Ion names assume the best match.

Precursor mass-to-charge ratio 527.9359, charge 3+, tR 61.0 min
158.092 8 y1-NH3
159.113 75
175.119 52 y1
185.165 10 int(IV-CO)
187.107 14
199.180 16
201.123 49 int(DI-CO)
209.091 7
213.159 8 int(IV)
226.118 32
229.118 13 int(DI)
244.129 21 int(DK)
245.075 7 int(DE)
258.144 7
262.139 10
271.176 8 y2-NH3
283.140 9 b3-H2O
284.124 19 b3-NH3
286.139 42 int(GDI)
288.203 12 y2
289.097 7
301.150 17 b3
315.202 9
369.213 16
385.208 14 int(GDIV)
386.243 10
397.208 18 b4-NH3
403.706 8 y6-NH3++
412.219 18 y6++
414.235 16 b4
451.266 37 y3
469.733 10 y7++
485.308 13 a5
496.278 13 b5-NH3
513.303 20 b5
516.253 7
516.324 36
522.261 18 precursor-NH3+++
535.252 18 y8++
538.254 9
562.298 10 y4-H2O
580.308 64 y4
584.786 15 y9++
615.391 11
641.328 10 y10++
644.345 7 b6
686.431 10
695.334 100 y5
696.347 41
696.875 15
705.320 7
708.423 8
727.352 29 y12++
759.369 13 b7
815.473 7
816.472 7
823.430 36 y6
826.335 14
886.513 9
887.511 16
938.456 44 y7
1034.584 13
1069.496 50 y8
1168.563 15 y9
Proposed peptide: KGDIVMDKDEYIR
Match confidence: 99%
Formula: C68H112N18O23S; Theoretical neutral mass: 1580.7868 Da; Precursor error: -0.6 ppm; Bonds covered: 11 of 12; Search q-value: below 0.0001; Protein's organism: Ruegeria pomeroyi; Order not shown by the fragments: G2-D3

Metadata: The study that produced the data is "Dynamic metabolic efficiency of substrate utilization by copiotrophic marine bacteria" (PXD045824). Organisms in this study: Alteromonas macleodii and Ruegeria pomeroyi DSS-3. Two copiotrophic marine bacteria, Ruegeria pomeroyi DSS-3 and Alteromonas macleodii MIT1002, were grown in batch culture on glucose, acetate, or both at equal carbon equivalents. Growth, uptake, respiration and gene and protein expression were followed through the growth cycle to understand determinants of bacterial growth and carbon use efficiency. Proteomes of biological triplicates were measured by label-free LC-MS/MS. Recorded for this sample: strain: DSS-3; material: cells; medium: acetate. Cleavage enzyme: trypsin. The instrument in this experiment was Orbitrap Fusion.